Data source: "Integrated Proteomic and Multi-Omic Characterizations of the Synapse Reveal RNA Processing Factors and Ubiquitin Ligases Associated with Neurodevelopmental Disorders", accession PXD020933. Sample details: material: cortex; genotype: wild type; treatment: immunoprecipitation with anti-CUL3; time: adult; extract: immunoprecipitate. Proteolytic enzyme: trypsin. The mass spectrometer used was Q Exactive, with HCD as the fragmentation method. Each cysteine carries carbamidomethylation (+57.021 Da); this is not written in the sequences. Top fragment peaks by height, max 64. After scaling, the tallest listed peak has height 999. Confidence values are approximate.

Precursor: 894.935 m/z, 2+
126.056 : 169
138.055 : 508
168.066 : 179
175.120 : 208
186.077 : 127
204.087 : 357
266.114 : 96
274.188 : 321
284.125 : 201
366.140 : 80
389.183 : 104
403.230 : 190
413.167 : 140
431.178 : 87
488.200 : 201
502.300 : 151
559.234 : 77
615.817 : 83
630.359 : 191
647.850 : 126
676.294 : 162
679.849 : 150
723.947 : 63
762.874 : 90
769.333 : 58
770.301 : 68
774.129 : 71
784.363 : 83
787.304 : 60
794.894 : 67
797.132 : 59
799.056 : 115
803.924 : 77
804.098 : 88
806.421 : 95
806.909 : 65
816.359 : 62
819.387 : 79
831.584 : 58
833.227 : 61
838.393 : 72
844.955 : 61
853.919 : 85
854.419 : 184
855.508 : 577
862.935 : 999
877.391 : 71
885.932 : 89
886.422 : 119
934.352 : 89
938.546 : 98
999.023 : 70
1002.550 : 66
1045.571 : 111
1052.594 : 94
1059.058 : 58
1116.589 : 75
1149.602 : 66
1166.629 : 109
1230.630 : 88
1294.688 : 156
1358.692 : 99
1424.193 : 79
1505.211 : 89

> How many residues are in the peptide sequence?
The peptide has 16 residues.

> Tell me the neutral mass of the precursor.
Computed: 1787.855 Da. Method: (m/z − 1.00728) × 2.

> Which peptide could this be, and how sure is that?
1. (+42.01)-ASTEGANNM(+15.99)PKQVEVR, probability 0.99

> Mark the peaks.
175.120 is y1; 274.188 is y2; 284.125 is b3-H2O; 403.230 is y3; 413.167 is b4-H2O; 431.178 is b4; 488.200 is b5; 502.300 is y4; 559.234 is b6; 615.817 is y10++; 630.359 is y5; 647.850 is y12-CH4SO++; 679.849 is y12++; 770.301 is b8-NH3; 794.894 is y14++; 855.508 is y7; 862.935 is precursor-CH4SO++; 885.932 is precursor-H2O++; 886.422 is precursor-NH3++; 934.352 is b9; 938.546 is y8-CH4SO; 1002.550 is y8; 1052.594 is y9-CH4SO; 1116.589 is y9; 1166.629 is y10-CH4SO; 1230.630 is y10; 1294.688 is y12-CH4SO; 1358.692 is y12

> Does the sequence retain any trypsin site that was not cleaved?
The sequence shows 1: after K11.